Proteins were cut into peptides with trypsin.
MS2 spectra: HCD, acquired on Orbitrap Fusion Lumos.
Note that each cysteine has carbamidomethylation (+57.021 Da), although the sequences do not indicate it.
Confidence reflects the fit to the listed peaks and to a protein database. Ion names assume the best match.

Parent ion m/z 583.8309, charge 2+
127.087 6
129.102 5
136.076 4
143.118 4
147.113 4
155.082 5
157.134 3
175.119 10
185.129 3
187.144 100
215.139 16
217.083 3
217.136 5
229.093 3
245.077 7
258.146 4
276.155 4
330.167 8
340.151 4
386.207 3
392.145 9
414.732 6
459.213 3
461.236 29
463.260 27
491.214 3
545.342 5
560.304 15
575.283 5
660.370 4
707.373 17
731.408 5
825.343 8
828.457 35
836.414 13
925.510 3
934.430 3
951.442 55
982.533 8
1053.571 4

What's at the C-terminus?
Residue: arginine (R).

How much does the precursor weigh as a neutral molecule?
Evaluating 2 × (m/z − 1.00728) gives 1165.647 Da.

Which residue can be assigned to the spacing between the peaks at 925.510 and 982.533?
Peak-to-peak difference 57.023; matches glycine (G), residue mass 57.021.

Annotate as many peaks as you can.
175.119 -> y1 | 545.342 -> y5 | 660.370 -> y6 | 731.408 -> y7 | 828.457 -> y8 | 414.732 -> y8^2 | 925.510 -> y9 | 463.260 -> y9^2 | 982.533 -> y10 | 1053.571 -> y11 | 185.129 -> b2 | 157.134 -> a2 | 258.146 -> int. SGL

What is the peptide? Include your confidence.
{"LAGPPADSGLIR": "99%"}

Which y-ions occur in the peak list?
y1, y5, y6, y7, y8, y9, y10 and y11.